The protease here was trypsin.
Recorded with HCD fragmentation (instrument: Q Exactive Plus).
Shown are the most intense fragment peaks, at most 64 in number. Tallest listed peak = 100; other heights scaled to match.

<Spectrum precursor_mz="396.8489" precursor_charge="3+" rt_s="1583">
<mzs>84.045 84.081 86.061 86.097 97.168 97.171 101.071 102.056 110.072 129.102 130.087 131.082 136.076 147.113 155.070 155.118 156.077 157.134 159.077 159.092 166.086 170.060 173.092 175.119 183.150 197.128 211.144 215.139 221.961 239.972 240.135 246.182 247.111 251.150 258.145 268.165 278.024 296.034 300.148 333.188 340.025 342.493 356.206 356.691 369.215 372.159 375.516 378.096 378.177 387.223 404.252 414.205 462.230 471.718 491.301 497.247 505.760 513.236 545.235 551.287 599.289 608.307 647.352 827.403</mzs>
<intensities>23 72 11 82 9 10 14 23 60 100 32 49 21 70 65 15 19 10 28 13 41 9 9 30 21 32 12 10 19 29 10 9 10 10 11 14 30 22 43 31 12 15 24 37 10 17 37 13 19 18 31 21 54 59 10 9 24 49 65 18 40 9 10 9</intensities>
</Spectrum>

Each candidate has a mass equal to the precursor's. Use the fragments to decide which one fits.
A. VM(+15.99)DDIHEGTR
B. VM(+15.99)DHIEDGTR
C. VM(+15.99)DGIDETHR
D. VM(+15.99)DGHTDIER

VM(+15.99)DDIHEGTR, listed as A. Looking at matched b and y ions, we get 11 for A, 7 for B, 6 for C and 6 for D.

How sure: 99%
Peak identities: 84.045 is imm E-H2O; 86.097 is imm L/I; 102.056 is imm E; 110.072 is imm H; 175.119 is y1+; 247.111 is b2+; 300.148 is y5++; 333.188 is y3+; 356.691 is y6++; 375.516 is parent-CH4SO+++; 378.096 is int M(+15.99)DD; 414.205 is y7++; 462.230 is y4+; 471.718 is y8++; 513.236 is y9-CH4SO++; 545.235 is y9++; 599.289 is y5+; 827.403 is y7+